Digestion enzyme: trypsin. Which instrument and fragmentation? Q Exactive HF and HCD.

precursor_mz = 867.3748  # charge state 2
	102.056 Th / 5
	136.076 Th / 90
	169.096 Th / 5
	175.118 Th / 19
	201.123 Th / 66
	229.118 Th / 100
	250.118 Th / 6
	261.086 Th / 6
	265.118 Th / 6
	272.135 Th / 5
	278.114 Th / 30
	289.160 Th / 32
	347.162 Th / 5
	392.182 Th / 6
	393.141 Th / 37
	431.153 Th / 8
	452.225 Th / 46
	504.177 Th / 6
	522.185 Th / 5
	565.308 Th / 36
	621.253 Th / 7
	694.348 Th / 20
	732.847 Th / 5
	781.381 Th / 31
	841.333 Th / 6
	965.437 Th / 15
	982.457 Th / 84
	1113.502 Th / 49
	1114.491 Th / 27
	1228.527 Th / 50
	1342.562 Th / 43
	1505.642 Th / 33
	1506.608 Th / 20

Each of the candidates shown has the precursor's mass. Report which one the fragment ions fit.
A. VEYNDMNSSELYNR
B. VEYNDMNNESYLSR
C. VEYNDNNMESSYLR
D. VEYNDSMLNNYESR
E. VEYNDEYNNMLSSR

A

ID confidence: very high
Assigned peaks: y1 = 175.118, y2 = 289.160, y3 = 452.225, y4 = 565.308, y5 = 694.348, y6 = 781.381, y8 = 982.457, y9 = 1113.502, y10 = 1228.527, y11 = 1342.562, y12 = 1505.642, b2 = 229.118, b3 = 392.182, b5 = 621.253, y2-NH3 = 272.135, y8-NH3 = 965.437, a2 = 201.123, int. YN-CO = 250.118, int. YN = 278.114, int. YND = 393.141, int. EYND = 522.185, immonium E = 102.056, immonium Y = 136.076